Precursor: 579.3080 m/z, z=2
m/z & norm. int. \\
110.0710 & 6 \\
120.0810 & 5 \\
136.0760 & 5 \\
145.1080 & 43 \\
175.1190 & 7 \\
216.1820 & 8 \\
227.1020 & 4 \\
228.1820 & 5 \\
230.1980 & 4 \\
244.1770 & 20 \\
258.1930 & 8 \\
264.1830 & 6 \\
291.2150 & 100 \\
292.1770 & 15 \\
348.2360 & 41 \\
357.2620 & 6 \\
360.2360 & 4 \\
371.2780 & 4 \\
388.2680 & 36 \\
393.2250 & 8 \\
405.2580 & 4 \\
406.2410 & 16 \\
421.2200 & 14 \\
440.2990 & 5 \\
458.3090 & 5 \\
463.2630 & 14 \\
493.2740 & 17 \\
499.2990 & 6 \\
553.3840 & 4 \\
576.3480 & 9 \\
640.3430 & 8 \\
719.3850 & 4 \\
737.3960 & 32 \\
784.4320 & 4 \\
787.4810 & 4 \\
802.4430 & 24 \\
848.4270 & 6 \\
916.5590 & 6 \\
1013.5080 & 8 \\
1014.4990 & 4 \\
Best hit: [iTRAQ4plex]-FEPFSN[Deamidated]K[iTRAQ4plex]
How sure: 98%
Mods: an iTRAQ 4-plex tag on the N-terminus, deamidation on N6 and an iTRAQ 4-plex tag on K7 | Formula: C49[13C]6H80N10[15N]2O15 | Monoisotopic mass: 1156.6008 Da | Bond coverage: 6 of 6 | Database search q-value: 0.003 | Protein match: Calreticulin (Calr, P14211) | Organism: Mus musculus | Neutral mass: 1156.601 Da | Residues the ladder does not order: none
Peak assignments:
| m/z | ion |
|---|---|
| 291.2150 | y1 +K[iTRAQ4plex] |
| 406.2410 | y2 +N[Deamidated] |
| 493.2740 | y3 +S |
| 640.3430 | y4 +F |
| 737.3960 | y5 +P |
| 292.1770 | b1 +[iTRAQ4plex]-F |
| 421.2200 | b2 +E |
| 719.3850 | y5-H2O |
| 848.4270 | y6-H2O |
| 264.1830 | a1 |
| 393.2250 | a2 |
| 227.1020 | internal EP |
| 120.0810 | Imm-F |
| 145.1080 | intact tag |

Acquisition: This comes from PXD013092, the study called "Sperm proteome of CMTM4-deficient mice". In terms of species, the sample is from Mus musculus. Recorded for this sample: material: sperm; itraq mix: Cmtm4 knockout and wild type. Enzymatic digestion was performed using trypsin. Spectra were acquired on Q Exactive.